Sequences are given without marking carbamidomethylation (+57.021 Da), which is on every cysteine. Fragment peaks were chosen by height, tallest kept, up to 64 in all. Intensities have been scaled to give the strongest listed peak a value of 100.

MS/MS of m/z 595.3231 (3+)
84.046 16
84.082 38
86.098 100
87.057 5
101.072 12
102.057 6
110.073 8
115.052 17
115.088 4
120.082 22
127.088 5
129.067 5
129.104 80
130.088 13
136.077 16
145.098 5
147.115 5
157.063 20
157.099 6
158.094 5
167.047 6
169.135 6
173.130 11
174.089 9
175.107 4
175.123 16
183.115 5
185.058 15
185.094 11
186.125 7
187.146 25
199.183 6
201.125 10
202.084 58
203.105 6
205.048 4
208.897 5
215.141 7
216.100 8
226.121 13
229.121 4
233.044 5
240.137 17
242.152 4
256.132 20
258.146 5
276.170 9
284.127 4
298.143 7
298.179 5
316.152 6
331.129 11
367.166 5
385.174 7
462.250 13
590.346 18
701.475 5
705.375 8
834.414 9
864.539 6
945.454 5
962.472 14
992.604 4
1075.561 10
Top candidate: unknown
Precursor neutral mass: 1782.947 Da

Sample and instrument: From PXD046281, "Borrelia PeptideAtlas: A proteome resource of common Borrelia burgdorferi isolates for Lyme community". Source species: Borreliella burgdorferi. Experimental condition: strain: B31; time: stationary phase; method: Q Exactive.